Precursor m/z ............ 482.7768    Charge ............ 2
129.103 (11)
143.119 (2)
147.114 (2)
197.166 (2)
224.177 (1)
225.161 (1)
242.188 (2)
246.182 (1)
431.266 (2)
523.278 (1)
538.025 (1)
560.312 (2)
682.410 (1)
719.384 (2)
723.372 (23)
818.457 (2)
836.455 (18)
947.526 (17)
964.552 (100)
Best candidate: KLYEGQVK
Estimated confidence: 0.99
Mods: none
Formula: C44H73N11O13
Matched intensity: 87%
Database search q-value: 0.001
Measured neutral mass: 963.539 Da
Order not fixed by the main ion series: G5-Q6
Annotation: 147.11 y1, 246.18 y2, 431.27 y4, 560.31 y5, 723.37 y6, 836.46 y7, 242.19 b2, 719.38 b6, 818.46 b7, 129.10 y1-H2O, 224.18 b2-H2O, 225.16 b2-NH3, 964.55 precursor

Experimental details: Sample origin: Diplonema papillatum. Recorded for this sample: strain: ATCC 50162; material: cells; medium: ocean salt medium with 1% horse serum and 0.04% yeast extract; time: late exponential phase. enzyme=trypsin. Which instrument? LTQ Orbitrap Elite. These are deconvoluted peaks, so an ion of higher charge, the precursor included, can appear at its 1+ m/z.